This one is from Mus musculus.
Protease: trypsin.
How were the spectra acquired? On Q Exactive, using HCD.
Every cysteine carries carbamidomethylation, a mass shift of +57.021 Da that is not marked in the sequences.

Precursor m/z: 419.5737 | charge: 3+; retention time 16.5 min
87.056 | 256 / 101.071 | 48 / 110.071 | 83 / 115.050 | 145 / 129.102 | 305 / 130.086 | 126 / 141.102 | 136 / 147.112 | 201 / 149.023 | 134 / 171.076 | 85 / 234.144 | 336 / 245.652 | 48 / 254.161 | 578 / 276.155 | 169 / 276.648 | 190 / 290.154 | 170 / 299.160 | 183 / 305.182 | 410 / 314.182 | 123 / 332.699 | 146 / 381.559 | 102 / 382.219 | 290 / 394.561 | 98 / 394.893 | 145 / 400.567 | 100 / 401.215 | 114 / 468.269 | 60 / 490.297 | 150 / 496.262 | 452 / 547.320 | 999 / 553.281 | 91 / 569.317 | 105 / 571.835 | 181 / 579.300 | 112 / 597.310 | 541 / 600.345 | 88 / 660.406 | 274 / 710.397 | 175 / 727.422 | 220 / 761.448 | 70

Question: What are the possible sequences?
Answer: RPQNTLK[GG]ASK
How sure: 99%

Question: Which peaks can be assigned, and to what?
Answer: {"y1": 147.11, "y2": 234.14, "y3": 305.18, "y4": 547.32, "y5": 660.41, "y6": 761.45, "b2": 254.16, "b3": 382.22, "b4": 496.26, "b5": 597.31, "b5^2+": 299.16, "b6": 710.40, "y1-H2O": 129.10, "y1-NH3": 130.09, "b5-H2O": 579.30, "b5-H2O^2+": 290.15, "a4": 468.27, "a5": 569.32, "internal K[GG]A": 314.18, "internal K[GG]AS": 401.22, "imm(N)": 87.06, "imm(Q)": 101.07}

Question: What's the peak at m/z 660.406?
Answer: The signal at m/z 660.406 is annotated y5: the last 5 residues (LKASK), charge 1+.

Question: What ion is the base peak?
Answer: m/z: 547.320 | Ion: y4 | Description: the last 4 residues (KASK), charge 1+